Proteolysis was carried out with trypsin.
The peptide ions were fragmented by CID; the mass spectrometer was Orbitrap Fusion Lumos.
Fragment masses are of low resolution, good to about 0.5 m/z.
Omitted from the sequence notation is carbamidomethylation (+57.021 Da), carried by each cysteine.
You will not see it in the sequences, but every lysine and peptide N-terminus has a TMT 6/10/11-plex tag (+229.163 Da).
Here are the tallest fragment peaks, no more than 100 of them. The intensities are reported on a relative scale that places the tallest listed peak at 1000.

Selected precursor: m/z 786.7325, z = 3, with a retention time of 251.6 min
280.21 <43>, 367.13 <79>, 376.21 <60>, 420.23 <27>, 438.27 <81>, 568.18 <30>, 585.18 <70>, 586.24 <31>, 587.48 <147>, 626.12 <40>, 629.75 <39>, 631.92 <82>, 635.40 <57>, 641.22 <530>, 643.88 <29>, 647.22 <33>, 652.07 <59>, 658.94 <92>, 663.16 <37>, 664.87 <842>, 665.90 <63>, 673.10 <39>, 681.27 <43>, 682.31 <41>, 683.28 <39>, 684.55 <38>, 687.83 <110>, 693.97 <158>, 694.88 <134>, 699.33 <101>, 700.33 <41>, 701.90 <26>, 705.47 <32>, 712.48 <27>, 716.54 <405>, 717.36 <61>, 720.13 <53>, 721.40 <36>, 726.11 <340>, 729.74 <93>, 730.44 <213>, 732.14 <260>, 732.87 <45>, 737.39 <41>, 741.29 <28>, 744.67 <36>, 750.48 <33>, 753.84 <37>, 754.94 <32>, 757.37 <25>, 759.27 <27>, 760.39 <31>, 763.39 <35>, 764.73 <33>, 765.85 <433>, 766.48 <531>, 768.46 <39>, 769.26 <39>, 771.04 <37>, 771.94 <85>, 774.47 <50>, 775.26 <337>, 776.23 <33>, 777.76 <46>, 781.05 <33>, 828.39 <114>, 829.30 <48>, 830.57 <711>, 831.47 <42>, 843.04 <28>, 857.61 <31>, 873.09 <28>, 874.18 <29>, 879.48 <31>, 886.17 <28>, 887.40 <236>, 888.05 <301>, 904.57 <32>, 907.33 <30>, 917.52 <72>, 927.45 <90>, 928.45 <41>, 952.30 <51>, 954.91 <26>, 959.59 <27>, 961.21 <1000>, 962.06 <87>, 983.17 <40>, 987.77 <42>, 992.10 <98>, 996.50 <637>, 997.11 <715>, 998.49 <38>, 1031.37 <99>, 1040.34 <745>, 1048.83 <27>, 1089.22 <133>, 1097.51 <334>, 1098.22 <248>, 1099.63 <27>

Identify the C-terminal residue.
F = phenylalanine.

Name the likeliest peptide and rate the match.
FQSAVAALREEVENFASNF (0.99)

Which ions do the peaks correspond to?
961.21	b15 2+
1040.34	b17 2+
830.57	b13 2+
996.50	b16 2+
765.85	b12 2+
716.54	b11 2+
1097.51	b18 2+
887.40	b14 2+ or b7-NH3
587.48	b9 2+
828.39	y7
699.33	y6
927.45	y8
438.27	y4
367.13	y3
585.18	y5
829.30	y7 isotope
280.21	y2
700.33	y6 isotope
928.45	y8 isotope
904.57	b7
586.24	y5 isotope

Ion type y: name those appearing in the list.
y2, y3, y4, y5, y6, y7 and y8.

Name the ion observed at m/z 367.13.
m/z 367.13 is due to y3, that is, the last 3 residues (SNF), charge 1+.

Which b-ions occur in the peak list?
b7, b9, b11, b12, b13, b15, b16, b17 and b18.